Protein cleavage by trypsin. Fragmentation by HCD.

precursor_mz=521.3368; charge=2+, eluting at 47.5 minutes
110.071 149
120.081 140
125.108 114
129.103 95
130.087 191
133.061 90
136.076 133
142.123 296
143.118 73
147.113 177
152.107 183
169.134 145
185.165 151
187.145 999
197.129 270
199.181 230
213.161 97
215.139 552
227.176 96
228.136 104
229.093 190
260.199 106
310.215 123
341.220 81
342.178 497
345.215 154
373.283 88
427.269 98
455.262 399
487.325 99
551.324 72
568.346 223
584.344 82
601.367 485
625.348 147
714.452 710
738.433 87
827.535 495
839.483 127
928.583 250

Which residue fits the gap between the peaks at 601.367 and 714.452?
That is a gap of 113.085, so it matches leucine or isoleucine (L/I) (residue mass 113.084).

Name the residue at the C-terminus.
Lysine [K].

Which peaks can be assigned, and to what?
  187.145 a2
  714.452 y6
  215.139 b2
  342.178 int INN
  827.535 y7
  601.367 y5
  455.262 int IINN
  197.129 b2-H2O
  928.583 y8
  199.181 int II-CO
  130.087 y1-NH3
  229.093 int NN
  147.113 y1
  310.215 b3-H2O
  260.199 y2
  228.136 int IN
  487.325 y4
  227.176 int II
  129.103 y1-H2O
  373.283 y3
  584.344 y5-NH3
  341.220 int IIN

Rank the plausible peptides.
LTIINNLIK (0.99)